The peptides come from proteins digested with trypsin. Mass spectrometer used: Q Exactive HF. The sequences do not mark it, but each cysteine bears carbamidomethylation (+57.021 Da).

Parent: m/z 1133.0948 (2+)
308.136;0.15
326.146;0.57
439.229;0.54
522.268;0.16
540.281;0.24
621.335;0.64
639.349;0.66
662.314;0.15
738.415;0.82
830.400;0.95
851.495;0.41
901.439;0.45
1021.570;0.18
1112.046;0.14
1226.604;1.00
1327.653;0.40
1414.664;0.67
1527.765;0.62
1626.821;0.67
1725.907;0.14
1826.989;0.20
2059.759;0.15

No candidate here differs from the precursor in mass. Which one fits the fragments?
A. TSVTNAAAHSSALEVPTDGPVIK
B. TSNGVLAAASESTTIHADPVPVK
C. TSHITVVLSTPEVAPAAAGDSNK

TSHITVVLSTPEVAPAAAGDSNK, option C. A count of matched b and y ions gives 0 for A, 0 for B and 15 for C.

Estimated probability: 0.99
Fragment assignments:
| m/z | ion |
|---|---|
| 308.136 | b3-H2O+ |
| 326.146 | b3+ |
| 439.229 | b4+ |
| 522.268 | b5-H2O+ |
| 540.281 | b5+ |
| 621.335 | b6-H2O+ |
| 639.349 | b6+ |
| 662.314 | y7+ |
| 738.415 | b7+ |
| 830.400 | y9+ |
| 851.495 | b8+ |
| 901.439 | y10+ |
| 1021.570 | b10-H2O+ |
| 1226.604 | y13+ |
| 1327.653 | y14+ |
| 1414.664 | y15+ |
| 1527.765 | y16+ |
| 1626.821 | y17+ |
| 1725.907 | y18+ |